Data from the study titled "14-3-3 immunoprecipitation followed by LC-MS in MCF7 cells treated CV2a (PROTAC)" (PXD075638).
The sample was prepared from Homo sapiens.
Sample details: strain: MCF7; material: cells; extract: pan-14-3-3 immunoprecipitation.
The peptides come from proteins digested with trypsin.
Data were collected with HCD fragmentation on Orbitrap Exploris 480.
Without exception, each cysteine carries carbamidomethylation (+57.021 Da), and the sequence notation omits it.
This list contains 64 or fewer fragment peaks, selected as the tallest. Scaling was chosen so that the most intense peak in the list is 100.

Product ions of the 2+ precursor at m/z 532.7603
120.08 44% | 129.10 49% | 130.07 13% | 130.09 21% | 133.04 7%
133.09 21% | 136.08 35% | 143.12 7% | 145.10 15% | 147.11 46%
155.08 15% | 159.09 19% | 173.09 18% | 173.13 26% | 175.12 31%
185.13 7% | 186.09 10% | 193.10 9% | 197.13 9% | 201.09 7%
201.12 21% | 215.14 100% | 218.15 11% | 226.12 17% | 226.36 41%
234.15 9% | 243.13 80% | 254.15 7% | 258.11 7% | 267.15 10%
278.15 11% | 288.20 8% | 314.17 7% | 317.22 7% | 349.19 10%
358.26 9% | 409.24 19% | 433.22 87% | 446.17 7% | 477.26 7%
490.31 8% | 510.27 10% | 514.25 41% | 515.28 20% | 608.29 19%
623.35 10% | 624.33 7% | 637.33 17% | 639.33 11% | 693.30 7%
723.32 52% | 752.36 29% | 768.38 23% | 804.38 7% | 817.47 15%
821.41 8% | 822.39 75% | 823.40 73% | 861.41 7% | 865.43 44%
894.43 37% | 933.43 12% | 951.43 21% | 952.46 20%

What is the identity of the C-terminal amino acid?
It is lysine (K).

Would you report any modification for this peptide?
Yes. Reportable: deamidation on N4.

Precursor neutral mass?
Neutral mass = 2 × (m/z − 1.00728) = 1063.506 Da.

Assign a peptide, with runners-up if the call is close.
LEVN(deam)MQAMK
How sure: 0.99

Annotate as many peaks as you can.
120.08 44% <?> | 129.10 49% <y1-18> | 130.07 13% <?> | 130.09 21% <y1-17> | 133.04 7% <?>
133.09 21% <?> | 136.08 35% <?> | 143.12 7% <?> | 145.10 15% <?> | 147.11 46% <y1>
155.08 15% <?> | 159.09 19% <?> | 173.09 18% <?> | 173.13 26% <?> | 175.12 31% <?>
185.13 7% <?> | 186.09 10% <?> | 193.10 9% <?> | 197.13 9% <?> | 201.09 7% <?>
201.12 21% <?> | 215.14 100% <a2> | 218.15 11% <?> | 226.12 17% <?> | 226.36 41% <?>
234.15 9% <?> | 243.13 80% <b2> | 254.15 7% <?> | 258.11 7% <?> | 267.15 10% <?>
278.15 11% <y2> | 288.20 8% <?> | 314.17 7% <?> | 317.22 7% <?> | 349.19 10% <y3>
358.26 9% <?> | 409.24 19% <?> | 433.22 87% <?> | 446.17 7% <int. N(deam)MQA> | 477.26 7% <y4>
490.31 8% <?> | 510.27 10% <?> | 514.25 41% <?> | 515.28 20% <?> | 608.29 19% <y5>
623.35 10% <?> | 624.33 7% <?> | 637.33 17% <?> | 639.33 11% <?> | 693.30 7% <?>
723.32 52% <y6> | 752.36 29% <?> | 768.38 23% <?> | 804.38 7% <?> | 817.47 15% <?>
821.41 8% <?> | 822.39 75% <y7> | 823.40 73% <?> | 861.41 7% <?> | 865.43 44% <?>
894.43 37% <?> | 933.43 12% <?> | 951.43 21% <y8> | 952.46 20% <?>